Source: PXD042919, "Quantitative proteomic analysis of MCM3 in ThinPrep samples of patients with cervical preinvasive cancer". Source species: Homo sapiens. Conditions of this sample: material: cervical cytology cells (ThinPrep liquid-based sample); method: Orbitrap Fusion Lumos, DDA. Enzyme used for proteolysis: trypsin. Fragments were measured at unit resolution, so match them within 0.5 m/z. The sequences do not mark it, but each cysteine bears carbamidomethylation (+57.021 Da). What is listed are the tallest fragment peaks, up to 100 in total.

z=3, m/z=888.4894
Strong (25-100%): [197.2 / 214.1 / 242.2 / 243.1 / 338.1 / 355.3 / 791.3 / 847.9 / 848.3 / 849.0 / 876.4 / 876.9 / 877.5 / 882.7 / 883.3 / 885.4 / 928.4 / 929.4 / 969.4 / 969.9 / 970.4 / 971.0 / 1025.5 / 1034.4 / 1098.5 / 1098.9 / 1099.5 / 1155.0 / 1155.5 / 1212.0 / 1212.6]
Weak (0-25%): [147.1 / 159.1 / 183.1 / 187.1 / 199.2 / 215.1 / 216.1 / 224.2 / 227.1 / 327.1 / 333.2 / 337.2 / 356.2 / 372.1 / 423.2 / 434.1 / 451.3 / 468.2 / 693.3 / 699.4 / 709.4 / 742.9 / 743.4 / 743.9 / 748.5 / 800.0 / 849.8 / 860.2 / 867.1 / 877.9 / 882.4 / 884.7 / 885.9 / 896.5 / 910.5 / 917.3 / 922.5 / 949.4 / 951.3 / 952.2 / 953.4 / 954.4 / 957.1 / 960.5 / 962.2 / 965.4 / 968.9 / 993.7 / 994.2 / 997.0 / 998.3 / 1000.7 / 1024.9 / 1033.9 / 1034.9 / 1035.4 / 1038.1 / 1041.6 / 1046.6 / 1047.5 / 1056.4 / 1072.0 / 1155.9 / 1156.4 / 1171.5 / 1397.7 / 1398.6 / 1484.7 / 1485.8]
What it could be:
- QLLLEEWGPLSGGLELPQRLTWK | 0.99
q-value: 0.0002; Taxon: Homo sapiens
Explained peaks:
y1: 147.1
y2: 333.2
y3: 434.1
y7: 928.4
y8: 1041.6
y12: 1397.7
y12^2: 699.4
y13: 1484.7
y13^2: 743.4
y15^2: 848.3
y16^2: 876.9
y17^2: 969.9
y18^2: 1034.4
y19^2: 1098.9
y20^2: 1155.5
y21^2: 1212.0
b2: 242.2
b3: 355.3
b4: 468.2
b17^2: 917.3
y7-H2O: 910.5
b2-H2O: 224.2
b3-H2O: 337.2
b4-NH3: 451.3
b6-NH3: 709.4
a2: 214.1
parent-H2O^3: 882.7
imm W: 159.1
b3 M+1: 356.2
y7 M+1: 929.4
y12 M+1: 1398.6
y13 M+1: 1485.8